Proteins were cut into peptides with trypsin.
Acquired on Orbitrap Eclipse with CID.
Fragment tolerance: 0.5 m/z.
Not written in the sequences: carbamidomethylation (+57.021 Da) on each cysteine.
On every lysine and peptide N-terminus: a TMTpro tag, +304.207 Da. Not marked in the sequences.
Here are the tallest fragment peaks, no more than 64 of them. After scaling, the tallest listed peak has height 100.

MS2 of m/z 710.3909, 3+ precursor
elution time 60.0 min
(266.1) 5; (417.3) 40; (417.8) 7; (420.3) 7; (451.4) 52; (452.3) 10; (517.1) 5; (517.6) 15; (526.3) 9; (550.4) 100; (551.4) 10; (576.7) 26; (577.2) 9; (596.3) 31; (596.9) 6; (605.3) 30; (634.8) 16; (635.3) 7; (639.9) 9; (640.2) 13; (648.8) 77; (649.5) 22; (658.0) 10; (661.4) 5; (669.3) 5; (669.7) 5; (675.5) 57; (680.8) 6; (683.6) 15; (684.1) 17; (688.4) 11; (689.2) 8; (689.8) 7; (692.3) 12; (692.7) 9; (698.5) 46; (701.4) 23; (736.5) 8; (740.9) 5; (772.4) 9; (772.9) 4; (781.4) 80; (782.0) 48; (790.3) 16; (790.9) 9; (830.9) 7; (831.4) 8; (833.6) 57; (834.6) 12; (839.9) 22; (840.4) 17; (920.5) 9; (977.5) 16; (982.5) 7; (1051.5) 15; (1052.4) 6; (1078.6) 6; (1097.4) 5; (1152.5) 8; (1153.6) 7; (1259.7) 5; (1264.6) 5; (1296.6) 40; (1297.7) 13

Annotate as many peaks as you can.
451.4 y1 +K
550.4 y2 +V
649.5 y3 +V
736.5 y4 +S
833.6 y5 +P
417.3 y5^2+
920.5 y6 +S
977.5 y7 +G
1078.6 y8 +T
596.3 y9^2+ +I
683.6 y11^2+ +SS
420.3 b1 +D
1051.5 b8
526.3 b8^2+
1152.5 b9 +T
576.7 b9^2+
605.3 b10^2+ +G
1296.6 b11 +S
648.8 b11^2+
740.9 b13^2+ +PS
790.3 b14^2+ +V
839.9 b15^2+ +V
688.4 b12-18^2+
781.4 b14-18^2+
830.9 b15-18^2+
635.3 a4
639.9 y10^2+ or b11-18^2+
452.3 y1 M+1
551.4 y2 M+1
834.6 y5 M+1
1052.4 b8 M+1
1153.6 b9 M+1
1297.7 b11 M+1

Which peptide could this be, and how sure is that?
DGADTSSITGSPSVVK (99%)

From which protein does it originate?
Oligopeptide ABC transporter, periplasmic oligopeptide-binding protein OppA (KY5_5630, A0A291QGG7), residues 451 to 466.

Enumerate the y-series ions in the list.
y1, y2, y3, y4, y5, y6, y7, y8, y9 and y11.